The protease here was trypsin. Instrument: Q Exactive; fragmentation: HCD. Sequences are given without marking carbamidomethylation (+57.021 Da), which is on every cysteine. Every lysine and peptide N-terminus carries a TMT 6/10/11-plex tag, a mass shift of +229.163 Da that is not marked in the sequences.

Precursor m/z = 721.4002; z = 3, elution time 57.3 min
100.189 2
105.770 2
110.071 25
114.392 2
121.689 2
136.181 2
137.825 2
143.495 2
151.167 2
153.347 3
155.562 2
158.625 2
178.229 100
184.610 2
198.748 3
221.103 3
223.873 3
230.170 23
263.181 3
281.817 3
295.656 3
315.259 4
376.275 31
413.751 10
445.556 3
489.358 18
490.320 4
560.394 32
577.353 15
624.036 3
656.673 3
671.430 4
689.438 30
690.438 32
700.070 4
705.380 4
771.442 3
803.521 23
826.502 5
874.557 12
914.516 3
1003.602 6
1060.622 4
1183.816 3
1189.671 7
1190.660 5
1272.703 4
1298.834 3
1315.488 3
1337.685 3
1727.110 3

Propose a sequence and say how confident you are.
IFSIIAEGEM[Oxidation]HEAIK 99%

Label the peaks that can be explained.
immonium H at 110.071, tag ion at 230.170, a1+ at 315.259, y1+ at 376.275, y5++ at 413.751, y2+ at 489.358, b2+ at 490.320, y3+ at 560.394, b3+ at 577.353, y4-H2O+ at 671.430, y4+ at 689.438, b4+ at 690.438, precursor-CH4SO+++ at 700.070, b5+ at 803.521, y5+ at 826.502, b6+ at 874.557, b7+ at 1003.602, b8+ at 1060.622, b9+ at 1189.671, b10-CH4SO+ at 1272.703

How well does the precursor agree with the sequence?
The computed m/z is 721.4026; the error is therefore -3.3 ppm.

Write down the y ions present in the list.
y1, y2, y3, y4 and y5.